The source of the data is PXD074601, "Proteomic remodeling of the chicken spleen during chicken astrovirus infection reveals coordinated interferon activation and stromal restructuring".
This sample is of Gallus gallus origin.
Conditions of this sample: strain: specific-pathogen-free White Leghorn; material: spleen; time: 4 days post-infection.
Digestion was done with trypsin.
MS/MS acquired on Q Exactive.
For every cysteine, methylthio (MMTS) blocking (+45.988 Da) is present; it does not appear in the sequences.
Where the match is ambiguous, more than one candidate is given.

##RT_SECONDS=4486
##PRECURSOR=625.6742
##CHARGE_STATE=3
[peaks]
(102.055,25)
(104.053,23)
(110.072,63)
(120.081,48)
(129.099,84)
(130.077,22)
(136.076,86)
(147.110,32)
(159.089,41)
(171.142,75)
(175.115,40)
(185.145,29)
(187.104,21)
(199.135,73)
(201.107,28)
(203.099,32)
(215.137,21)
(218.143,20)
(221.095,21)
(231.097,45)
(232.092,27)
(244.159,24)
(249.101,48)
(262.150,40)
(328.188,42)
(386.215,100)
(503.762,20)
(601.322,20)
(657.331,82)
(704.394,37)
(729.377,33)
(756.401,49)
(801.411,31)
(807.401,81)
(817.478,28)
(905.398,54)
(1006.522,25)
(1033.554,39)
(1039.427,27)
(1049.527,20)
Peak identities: 704.39 [y6+], 817.48 [y7+ +I], 1033.55 [y9+ +SE], 601.32 [b5+], 729.38 [b6+ +Q], 102.06 [immonium E]
Top hit: KETLEQLSEINDSLKK (confidence 90%)
Modified residues: none; Elemental formula: C80H139N21O30; Error: +0.6 ppm; Cleavages seen: 5 of 15; Organism: Gallus gallus; Neutral mass: 1874.001 Da; Residues the ladder does not order: K1-E5, S8-E9, N11-K16
Looks chimeric with: SGSLCVGVDPNR (2+), giving 232.09 [b3+], 386.22 [y3+], 657.33 [y6+], 756.40 [y7+], 905.40 [y8+]